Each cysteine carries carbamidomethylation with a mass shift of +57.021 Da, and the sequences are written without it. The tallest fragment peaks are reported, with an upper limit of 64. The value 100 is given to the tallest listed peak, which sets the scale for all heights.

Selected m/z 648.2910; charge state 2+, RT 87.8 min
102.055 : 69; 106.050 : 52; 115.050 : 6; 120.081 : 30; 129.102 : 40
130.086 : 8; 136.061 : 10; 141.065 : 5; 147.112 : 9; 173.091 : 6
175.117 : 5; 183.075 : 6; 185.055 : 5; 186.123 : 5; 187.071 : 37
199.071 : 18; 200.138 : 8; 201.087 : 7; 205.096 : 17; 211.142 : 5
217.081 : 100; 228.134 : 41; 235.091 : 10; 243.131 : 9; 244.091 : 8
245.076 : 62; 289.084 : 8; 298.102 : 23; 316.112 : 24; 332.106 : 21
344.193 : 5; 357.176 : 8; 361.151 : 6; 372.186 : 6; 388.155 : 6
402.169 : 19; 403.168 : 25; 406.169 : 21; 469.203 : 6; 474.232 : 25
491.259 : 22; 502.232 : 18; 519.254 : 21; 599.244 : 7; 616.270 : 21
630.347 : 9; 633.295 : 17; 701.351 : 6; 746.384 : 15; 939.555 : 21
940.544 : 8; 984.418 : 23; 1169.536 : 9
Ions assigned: {"106.050": "y1", "235.091": "y2", "205.096": "b2", "406.169": "b4", "519.254": "b5", "633.295": "b6", "746.384": "b7", "217.081": "y2-H2O", "332.106": "y3-H2O", "388.155": "b4-H2O", "502.232": "b5-NH3", "616.270": "b6-NH3", "491.259": "a5", "298.102": "int(EAD-H2O)", "316.112": "int(EAD)", "357.176": "int(NLE)", "372.186": "int(GSNI)", "102.055": "E immonium", "120.081": "F immonium"}
Rank 1: FGSNINLEADES - high, 99%
Error: -0.2 ppm | Bond coverage: 7 of 11 | Species: Macaca mulatta | Precursor neutral mass: 1294.567 Da

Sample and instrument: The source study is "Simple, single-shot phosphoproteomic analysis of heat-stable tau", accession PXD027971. Species in the dataset: Macaca mulatta and Rattus norvegicus. The protease here was trypsin. Instrument of acquisition: Q Exactive.